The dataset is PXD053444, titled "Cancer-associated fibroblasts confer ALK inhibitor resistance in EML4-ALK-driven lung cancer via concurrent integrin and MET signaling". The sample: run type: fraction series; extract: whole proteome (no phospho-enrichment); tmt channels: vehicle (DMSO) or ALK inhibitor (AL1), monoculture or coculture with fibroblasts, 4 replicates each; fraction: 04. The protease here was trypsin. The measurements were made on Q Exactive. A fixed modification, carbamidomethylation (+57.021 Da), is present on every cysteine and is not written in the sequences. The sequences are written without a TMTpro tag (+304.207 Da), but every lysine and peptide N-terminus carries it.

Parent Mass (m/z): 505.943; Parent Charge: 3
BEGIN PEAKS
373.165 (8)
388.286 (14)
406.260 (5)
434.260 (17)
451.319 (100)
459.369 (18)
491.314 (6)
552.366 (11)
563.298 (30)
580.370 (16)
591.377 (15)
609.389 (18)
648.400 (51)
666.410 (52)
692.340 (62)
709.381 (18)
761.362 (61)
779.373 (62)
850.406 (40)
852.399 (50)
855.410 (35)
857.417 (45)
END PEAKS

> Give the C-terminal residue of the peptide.
K, that is, lysine.

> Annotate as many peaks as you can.
y1 (451.319), y2 (552.366), y3 (609.389), y4 (666.410), b1 (434.260), b2 (563.298), b3 (692.340), b4 (779.373), b5 (850.406), y3-H2O (591.377), y4-H2O (648.400), b4-H2O (761.362), a1 (406.260)

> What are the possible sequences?
EEESAGGTK
Confidence: firm, 99%

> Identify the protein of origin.
NEDD8-conjugating enzyme Ubc12 (UBE2M, P61081), residues 13 to 21.

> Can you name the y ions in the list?
y1, y2, y3 and y4.

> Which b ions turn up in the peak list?
b1, b2, b3, b4 and b5.